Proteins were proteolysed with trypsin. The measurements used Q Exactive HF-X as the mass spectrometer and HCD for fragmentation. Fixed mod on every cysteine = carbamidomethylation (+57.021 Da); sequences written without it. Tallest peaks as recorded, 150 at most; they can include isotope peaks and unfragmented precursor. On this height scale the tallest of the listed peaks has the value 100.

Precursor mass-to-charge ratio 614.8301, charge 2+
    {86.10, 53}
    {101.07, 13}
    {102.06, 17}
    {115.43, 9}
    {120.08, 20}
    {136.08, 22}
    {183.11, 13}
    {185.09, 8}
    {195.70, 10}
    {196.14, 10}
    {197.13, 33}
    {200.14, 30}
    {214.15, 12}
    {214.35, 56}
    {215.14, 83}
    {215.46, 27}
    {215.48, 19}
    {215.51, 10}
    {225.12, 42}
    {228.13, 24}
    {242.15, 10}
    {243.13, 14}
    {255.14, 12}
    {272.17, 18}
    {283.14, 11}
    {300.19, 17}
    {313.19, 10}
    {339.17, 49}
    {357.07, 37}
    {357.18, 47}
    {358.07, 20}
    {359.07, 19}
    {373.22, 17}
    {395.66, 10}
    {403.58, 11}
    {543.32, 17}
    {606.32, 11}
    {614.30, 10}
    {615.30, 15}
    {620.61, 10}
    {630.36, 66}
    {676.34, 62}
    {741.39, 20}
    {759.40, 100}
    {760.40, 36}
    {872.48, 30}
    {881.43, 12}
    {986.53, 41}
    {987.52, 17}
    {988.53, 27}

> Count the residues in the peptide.
Number of residues: 11.

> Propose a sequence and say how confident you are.
EINIESGLTPR - secure

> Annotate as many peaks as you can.
86.10 -> immonium L/I, 102.06 -> a1, 200.14 -> int(IN-CO), 215.14 -> a2, 225.12 -> b2-H2O, 228.13 -> int(IN), 243.13 -> b2, 255.14 -> y2-NH3, 272.17 -> y2, 339.17 -> b3-H2O, 357.18 -> b3, 373.22 -> y3, 543.32 -> y5, 606.32 -> precursor-NH3 2+, 630.36 -> y6, 741.39 -> y7-H2O, 759.40 -> y7, 760.40 -> y7 13C, 872.48 -> y8, 986.53 -> y9

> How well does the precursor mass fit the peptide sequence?
The m/z should be 614.8302 in theory, so the error is -0.2 ppm.

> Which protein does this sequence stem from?
Malate dehydrogenase, cytoplasmic (MDH2, P22133), residues 192 to 202.

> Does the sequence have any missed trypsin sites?
Count: 0.